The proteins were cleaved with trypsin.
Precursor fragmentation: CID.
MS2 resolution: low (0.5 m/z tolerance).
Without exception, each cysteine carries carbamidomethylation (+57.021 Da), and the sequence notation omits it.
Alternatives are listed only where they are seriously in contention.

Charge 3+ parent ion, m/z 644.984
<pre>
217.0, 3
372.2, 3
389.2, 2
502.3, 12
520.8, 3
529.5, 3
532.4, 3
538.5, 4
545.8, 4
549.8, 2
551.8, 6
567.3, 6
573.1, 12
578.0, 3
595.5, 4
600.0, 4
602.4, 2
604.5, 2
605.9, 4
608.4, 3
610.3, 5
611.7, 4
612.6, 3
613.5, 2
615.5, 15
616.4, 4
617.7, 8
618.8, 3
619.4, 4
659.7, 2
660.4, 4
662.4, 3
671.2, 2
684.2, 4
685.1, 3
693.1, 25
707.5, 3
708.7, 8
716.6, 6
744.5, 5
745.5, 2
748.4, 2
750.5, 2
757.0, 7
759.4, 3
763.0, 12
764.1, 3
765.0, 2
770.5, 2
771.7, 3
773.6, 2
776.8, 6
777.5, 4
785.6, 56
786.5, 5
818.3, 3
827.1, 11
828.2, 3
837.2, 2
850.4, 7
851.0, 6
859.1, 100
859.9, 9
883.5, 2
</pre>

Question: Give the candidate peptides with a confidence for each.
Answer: SEM[Oxidation]GQLRQENELLQNK (secure, 99%)

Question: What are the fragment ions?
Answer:
- y3+, 389.2
- y4+, 502.3
- y14+++, 573.1
- y5+, 615.5
- y5+ isotope, 616.4
- b6+, 662.4
- y11++, 693.1
- y6+, 744.5
- y6+ isotope, 745.5
- y13++, 785.6
- y14++, 859.1

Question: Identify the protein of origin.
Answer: Macoilin (Maco1, Q7TQE6, Mus musculus), residues 423 to 438 (shared; other genes: 1).